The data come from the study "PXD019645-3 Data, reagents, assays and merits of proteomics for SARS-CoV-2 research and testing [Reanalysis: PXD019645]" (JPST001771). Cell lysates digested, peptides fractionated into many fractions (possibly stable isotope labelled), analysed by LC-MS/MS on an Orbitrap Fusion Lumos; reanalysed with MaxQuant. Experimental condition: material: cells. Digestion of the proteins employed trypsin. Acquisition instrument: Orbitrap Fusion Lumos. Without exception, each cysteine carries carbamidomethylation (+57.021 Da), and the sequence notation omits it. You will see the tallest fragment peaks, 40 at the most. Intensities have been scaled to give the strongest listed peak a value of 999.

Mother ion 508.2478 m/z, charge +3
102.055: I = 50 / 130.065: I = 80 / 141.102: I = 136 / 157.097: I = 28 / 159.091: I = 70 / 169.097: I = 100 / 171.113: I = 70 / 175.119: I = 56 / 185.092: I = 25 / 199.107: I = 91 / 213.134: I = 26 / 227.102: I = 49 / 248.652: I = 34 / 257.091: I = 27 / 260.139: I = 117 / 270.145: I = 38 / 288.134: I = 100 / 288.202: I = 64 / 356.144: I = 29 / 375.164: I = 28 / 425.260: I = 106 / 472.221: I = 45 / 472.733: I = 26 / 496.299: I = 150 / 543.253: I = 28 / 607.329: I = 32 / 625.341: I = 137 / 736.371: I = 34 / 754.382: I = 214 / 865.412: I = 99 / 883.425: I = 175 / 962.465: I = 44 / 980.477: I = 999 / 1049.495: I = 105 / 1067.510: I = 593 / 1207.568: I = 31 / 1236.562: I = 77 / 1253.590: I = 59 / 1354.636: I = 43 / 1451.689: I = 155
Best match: APTWSPEEEAHLR, 0.99
Modified residues: none
Molecular formula: C67H99N19O22
Calculated mass: 1521.7212 Da
Precursor mass error: +0.2 ppm
Bond coverage: 12 of 12
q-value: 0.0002
Assigned peaks:
m/z 102.055: immonium E
m/z 141.102: a2
m/z 157.097: int SP-CO
m/z 159.091: immonium W
m/z 169.097: b2
m/z 171.113: int PT-CO
m/z 175.119: y1
m/z 185.092: int SP
m/z 199.107: int PT
m/z 213.134: y3++
m/z 227.102: int PE
m/z 248.652: y4++
m/z 260.139: int TW-CO
m/z 270.145: b3
m/z 288.134: int TW
m/z 288.202: y2
m/z 356.144: int PEE
m/z 375.164: int TWS
m/z 425.260: y3
m/z 472.221: int PTWS
m/z 496.299: y4
m/z 543.253: b5
m/z 607.329: y5-H2O
m/z 625.341: y5
m/z 736.371: y6-H2O
m/z 754.382: y6
m/z 865.412: y7-H2O
m/z 883.425: y7
m/z 962.465: y8-H2O
m/z 980.477: y8
m/z 1049.495: y9-H2O
m/z 1067.510: y9
m/z 1236.562: y10-NH3
m/z 1253.590: y10
m/z 1354.636: y11
m/z 1451.689: y12